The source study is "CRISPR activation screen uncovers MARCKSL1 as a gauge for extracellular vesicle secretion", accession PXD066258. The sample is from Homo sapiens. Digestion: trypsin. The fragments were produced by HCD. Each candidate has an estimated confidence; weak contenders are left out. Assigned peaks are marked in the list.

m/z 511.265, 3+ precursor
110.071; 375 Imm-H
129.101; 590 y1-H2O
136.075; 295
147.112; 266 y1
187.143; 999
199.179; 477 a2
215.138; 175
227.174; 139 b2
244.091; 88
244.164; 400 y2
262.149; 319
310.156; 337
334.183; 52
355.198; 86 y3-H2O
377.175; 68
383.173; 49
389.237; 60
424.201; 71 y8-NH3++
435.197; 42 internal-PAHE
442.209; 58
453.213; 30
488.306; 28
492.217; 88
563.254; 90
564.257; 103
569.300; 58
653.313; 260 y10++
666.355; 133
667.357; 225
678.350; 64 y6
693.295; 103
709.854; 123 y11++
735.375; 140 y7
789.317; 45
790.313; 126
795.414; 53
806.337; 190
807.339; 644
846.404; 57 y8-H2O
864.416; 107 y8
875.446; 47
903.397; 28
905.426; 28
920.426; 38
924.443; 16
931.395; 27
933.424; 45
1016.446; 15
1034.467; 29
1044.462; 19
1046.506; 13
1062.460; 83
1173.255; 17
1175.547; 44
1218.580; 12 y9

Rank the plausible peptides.
LLSK(+226.08)EGPAHEPK
How sure: 0.90
Other possibilities: none